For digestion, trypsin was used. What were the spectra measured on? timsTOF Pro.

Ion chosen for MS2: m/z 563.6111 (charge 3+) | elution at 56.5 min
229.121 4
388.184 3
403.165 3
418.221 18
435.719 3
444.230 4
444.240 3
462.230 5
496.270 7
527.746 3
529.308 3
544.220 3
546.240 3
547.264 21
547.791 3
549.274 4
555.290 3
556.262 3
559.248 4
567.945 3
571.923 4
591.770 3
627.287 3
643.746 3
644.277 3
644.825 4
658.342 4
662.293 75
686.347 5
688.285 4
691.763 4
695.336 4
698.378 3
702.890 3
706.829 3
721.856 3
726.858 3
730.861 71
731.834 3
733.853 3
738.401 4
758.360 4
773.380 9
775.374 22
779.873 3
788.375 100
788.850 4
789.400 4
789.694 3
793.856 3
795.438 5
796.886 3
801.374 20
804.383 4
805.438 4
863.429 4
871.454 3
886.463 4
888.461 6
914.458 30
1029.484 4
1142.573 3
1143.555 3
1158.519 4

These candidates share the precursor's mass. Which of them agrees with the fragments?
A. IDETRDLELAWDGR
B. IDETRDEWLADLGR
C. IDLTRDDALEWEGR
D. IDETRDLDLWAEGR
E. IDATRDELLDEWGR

IDATRDELLDEWGR, labeled E. Ion types: b and y; matched: 3 for A, 4 for B, 6 for C, 3 for D and 13 for E.

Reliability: 99%
Peak identities: y3 at 418.221 | y4 at 547.264 | y5 at 662.293 | y6 at 775.374 | y7 at 888.461 | y10^2+ at 644.825 | y11^2+ at 695.336 | y12^2+ at 730.861 | y13^2+ at 788.375 | b2 at 229.121 | b7 at 801.374 | b8 at 914.458 | b10 at 1142.573 | y5-H2O at 644.277 | y11-H2O^2+ at 686.347 | y12-H2O^2+ at 721.856 | a7 at 773.380 | a8 at 886.463